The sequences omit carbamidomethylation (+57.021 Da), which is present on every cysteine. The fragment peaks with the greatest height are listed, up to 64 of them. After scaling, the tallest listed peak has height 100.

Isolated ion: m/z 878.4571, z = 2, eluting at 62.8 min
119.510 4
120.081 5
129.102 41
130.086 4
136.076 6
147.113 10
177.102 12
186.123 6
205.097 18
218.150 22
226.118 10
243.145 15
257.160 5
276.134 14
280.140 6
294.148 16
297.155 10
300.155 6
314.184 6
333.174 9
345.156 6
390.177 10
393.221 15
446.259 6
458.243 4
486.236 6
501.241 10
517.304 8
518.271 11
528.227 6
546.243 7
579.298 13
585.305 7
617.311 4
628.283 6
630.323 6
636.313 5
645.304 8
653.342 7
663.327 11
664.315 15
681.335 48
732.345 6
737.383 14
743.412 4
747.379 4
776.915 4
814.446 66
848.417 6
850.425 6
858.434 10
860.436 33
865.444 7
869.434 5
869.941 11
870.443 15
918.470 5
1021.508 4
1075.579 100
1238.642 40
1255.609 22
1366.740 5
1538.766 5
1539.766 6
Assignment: GFANKYPIQGYALDAK, 0.99
Modified residues: none
Formula: C82H122N20O23
Theoretical neutral mass: 1754.8992 Da
Intensity explained: 61%
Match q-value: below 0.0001
Precursor neutral mass: 1754.900 Da
Identified fragments: imm(F) = 120.081; y1-H2O = 129.102; y1-NH3 = 130.086; imm(Y) = 136.076; y1 = 147.113; a2 = 177.102; b2 = 205.097; y2 = 218.150; int(NK) = 243.145; b3 = 276.134; int(ALD) = 300.155; int(ANK) = 314.184; y3 = 333.174; b4 = 390.177; y4 = 446.259; b5-NH3 = 501.241; b5 = 518.271; int(PIQGYA) = 630.323; a6 = 653.342; b6-H2O = 663.327; b6-NH3 = 664.315; b6 = 681.335; y7 = 737.383; y8-NH3 = 848.417; y8 = 865.444; p-NH3++ = 869.941; p-NH3++ 13C = 870.443; y10 = 1075.579; y11 = 1238.642; y12 = 1366.740; b14 = 1538.766; b14 13C = 1539.766

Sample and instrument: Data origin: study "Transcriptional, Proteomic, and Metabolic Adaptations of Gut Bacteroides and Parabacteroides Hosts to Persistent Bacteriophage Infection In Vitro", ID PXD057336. Proteolysis: trypsin. Acquisition: HCD on Orbitrap Exploris 480.